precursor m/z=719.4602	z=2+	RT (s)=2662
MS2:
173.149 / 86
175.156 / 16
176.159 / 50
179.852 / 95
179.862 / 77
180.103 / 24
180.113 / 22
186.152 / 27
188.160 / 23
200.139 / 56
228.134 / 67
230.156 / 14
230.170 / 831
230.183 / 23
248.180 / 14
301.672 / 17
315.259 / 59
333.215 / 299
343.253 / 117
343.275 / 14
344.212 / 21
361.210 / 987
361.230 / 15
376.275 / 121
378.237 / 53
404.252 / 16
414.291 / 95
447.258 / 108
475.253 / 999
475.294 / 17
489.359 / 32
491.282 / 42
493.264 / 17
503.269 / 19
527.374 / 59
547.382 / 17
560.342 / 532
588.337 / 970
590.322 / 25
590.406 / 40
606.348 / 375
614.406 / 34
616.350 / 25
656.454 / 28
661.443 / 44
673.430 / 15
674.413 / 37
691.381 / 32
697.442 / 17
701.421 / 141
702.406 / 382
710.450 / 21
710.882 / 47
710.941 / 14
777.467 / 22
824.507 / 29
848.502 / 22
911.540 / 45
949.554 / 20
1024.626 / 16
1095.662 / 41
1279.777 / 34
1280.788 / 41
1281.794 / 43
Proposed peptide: (tmt)-IALSYATIK(tmt) 0.90
Mods: a TMT 6/10/11-plex tag on the N-terminus and a TMT 6/10/11-plex tag on K9
Elemental formula: C62[13C]8H118N12[15N]2O17
Precursor mass error: +3.5 ppm
Matched intensity: 22%
Bond coverage: 8 of 8
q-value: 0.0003
Precursor neutral mass: 1436.906 Da
Termini: one end was not made by the enzyme
Order not fixed by the main ion series: none
Fragment annotation: 230.17 [whole tag], 315.26 [a(1)], 343.25 [b(1)], 376.28 [y(1)], 414.29 [b(2)], 489.36 [y(2)], 527.37 [b(3)], 590.41 [y(3)], 614.41 [b(4)], 661.44 [y(4)], 710.45 [p-18(2+)], 710.94 [p-17(2+)], 777.47 [b(5)], 824.51 [y(5)], 848.50 [b(6)], 911.54 [y(6)], 949.55 [b(7)], 1024.63 [y(7)], 1095.66 [y(8)]

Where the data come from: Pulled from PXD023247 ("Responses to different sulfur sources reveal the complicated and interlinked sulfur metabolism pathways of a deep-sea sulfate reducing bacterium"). The analysed material came from Oceanidesulfovibrio marinus. Recorded for this sample: run type: fraction series; strain: CS1; material: cells. Peptides were generated by digestion with trypsin. Run on Q Exactive Plus, fragmented with HCD.